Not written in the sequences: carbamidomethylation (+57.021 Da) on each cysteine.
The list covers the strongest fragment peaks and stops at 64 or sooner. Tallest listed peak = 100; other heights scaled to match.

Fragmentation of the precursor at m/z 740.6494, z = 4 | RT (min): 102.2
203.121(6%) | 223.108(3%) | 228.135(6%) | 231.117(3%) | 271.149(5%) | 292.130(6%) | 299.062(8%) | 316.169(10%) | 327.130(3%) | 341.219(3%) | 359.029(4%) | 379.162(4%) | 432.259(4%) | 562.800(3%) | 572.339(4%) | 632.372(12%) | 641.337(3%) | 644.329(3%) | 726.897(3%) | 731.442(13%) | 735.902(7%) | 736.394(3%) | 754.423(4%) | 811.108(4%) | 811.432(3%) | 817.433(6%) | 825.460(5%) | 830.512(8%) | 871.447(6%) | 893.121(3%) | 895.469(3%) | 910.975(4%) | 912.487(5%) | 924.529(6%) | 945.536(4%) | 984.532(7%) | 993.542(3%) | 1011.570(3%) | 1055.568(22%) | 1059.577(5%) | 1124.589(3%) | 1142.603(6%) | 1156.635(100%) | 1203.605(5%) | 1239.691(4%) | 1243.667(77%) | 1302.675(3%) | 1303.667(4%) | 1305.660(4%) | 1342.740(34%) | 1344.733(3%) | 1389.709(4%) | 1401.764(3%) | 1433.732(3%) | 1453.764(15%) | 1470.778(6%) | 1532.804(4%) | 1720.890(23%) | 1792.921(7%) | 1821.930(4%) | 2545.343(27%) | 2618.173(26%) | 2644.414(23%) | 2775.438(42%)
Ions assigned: 1156.635 -> y10, 1243.667 -> y11, 2775.438 -> y25, 1342.740 -> y12, 2545.343 -> y23, 1720.890 -> y15, 2644.414 -> y24, 1055.568 -> b10, 1453.764 -> y13-NH3, 731.442 -> y6, 632.372 -> y5, 316.169 -> b3, 830.512 -> y7, 735.902 -> y13²⁺, 228.135 -> internal-NI, 203.121 -> internal-MV-CO, 292.130 -> internal-YQ, 817.433 -> y14²⁺, 1059.577 -> y9, 379.162 -> internal-SYQ, 432.259 -> y3, 945.536 -> y8, 1239.691 -> b12, 327.130 -> internal-PND, 231.117 -> internal-MV, 726.897 -> y13-H2O²⁺, 736.394 -> p-NH3⁴⁺
Candidate peptides:
1) AIMVN[+0.9840]GRVVNIASYQVSPNDVVSIREK (favoured, 70%)
2) AIMVNGRVVN[+0.9840]IASYQVSPNDVVSIREK (outside chance, 20%)
Positional isomers that this scan does not fully resolve.

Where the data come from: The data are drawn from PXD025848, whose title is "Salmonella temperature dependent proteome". This sample is of Salmonella enterica subsp. enterica serovar Typhimurium str. 14028S origin. Late-log cells lysed in 9.3 M urea; DTT reduction, iodoacetamide alkylation, LysC/trypsin digestion; nano-LC on PepMap C18 (50 cm, 180 min gradient) with Q Exactive Plus, data-dependent MS/MS, label-free quantification. The sample: strain: 14028s (NCTC 12023); genotype: wild type; material: whole cell lysate; treatment: growth temperature 20 °C; medium: LB medium. Proteins were digested with trypsin.